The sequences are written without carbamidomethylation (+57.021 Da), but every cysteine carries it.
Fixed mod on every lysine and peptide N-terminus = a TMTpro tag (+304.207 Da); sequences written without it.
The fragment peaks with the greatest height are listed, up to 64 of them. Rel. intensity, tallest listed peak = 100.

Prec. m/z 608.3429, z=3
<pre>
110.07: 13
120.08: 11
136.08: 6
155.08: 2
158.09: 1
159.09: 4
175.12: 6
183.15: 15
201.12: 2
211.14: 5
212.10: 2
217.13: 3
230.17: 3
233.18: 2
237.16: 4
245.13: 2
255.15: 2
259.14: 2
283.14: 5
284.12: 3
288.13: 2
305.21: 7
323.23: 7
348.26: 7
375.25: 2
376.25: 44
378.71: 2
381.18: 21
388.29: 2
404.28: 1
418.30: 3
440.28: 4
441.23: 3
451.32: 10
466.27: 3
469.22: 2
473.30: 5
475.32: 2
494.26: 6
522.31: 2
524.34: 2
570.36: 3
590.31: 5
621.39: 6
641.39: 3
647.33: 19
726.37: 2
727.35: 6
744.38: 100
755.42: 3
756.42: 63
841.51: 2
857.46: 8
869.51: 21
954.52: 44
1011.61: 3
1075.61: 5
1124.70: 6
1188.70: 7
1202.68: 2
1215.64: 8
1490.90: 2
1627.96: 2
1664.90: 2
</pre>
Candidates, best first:
  APPADLPLPGGAWTR [confident]
Mods: only the fixed ones
Elemental formula: C78[13C]7H132N20[15N]2O22
Precursor error: +0.4 ppm
Intensity explained: 76%
Precursor neutral mass: 1822.007 Da
Residues whose order the peaks leave open: G11-T14
Fragment annotation: {"y7": 744.38, "b5": 756.42, "b1": 376.25, "y9": 954.52, "b6": 869.51, "int PPAD": 381.18, "y6": 647.33, "int LP-28": 183.15, "y8": 857.46, "tag ion": 305.21, "a1": 348.26, "y7-17": 727.35, "y1": 175.12, "int PPADL": 494.26, "y5": 590.31, "b2": 473.30, "int LP": 211.14, "int PGGA": 283.14, "imm(W)": 159.09, "b3": 570.36, "b4": 641.39, "int PAD": 284.12, "int PGGAW": 469.22, "int PGG": 212.10, "int PG": 155.08, "a6": 841.51, "y2-17": 259.14, "y7-18": 726.37, "int WT": 288.13, "y1-17": 158.09}

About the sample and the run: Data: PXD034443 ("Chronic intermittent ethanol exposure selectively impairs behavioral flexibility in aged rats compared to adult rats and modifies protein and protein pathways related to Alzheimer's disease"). Sample organism: Rattus norvegicus. Recorded for this sample: material: hippocampus; time: aged (70 weeks old at start); tmt mix: ethanol gavage and water gavage rats; fraction: 6. The proteins were cleaved with trypsin. What were the spectra measured on? Q Exactive HF.